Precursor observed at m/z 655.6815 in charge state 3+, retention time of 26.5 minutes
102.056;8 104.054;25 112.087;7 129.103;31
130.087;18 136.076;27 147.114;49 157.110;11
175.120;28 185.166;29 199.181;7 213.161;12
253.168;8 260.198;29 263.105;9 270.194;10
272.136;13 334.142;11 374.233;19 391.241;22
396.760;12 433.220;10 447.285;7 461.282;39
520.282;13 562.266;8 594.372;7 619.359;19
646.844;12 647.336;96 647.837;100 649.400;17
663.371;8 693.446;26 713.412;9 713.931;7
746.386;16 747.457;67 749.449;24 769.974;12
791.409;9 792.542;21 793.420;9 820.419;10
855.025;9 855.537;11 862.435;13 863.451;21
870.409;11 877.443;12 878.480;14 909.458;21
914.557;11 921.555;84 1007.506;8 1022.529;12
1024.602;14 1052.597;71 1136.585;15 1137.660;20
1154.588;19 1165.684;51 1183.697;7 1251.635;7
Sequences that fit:
1) VLNSQGNDYNIPAYLRK, 0.90
Chemical formula: C87H137N25O27
Theoretical neutral mass: 1964.0116 Da
Precursor error: +5.6 ppm
Share of listed intensity explained: 21%
Bonds covered: 4 of 16
Precursor neutral mass: 1964.023 Da
Labelled peaks:
112.09,immonium R-NH3
129.10,y1-H2O
130.09,y1-NH3
136.08,immonium Y
147.11,y1
185.17,a2
213.16,b2
374.23,y6++
747.46,y6
1137.66,y9
Probably mixed in: RFEELAYLNR/2 at m/z 655.85, with y1 175.12, b3 433.22, b4 562.27, b6 746.39, y7 878.48, b7 909.46, b9 1136.59, y9 1154.59

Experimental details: Experimental condition: material: cells; genotype: wild type; treatment: electron donor: methanol; dose: 20 mM; medium: sulfate basal medium with cobalt and vitamin B12; time: mid-exponential phase. The protease here was trypsin. For these measurements the instrument was Orbitrap Exploris 480 and fragmentation was done by HCD.